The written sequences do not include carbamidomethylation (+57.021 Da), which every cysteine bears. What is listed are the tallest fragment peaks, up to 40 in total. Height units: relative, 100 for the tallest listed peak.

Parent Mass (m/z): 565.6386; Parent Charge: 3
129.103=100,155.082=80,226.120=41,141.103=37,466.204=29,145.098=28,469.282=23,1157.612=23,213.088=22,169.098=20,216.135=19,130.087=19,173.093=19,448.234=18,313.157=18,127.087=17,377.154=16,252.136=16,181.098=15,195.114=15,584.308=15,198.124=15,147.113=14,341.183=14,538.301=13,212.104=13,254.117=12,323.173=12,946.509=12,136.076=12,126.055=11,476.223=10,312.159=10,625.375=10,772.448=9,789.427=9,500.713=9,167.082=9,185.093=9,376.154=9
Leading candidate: PPQSKPNSSFRPPQK
P(correct): 99%
Mods: none
Precursor error: +2.3 ppm
Cleavages seen: 8 of 14
Source protein: Serine/threonine-protein kinase PAK 6 (PAK6, Q9NQU5)
Residues: 282-296
Protein's organism: Homo sapiens
Ions assigned: [(129.103, "y1-H2O"), (130.087, "y1-NH3"), (147.113, "y1"), (195.114, "b2"), (323.173, "b3"), (469.282, "y4"), (538.301, "b5"), (625.375, "y5"), (772.448, "y6"), (946.509, "y8"), (1157.612, "y10")]

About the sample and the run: Material from Homo sapiens was analysed. Fragmented using HCD.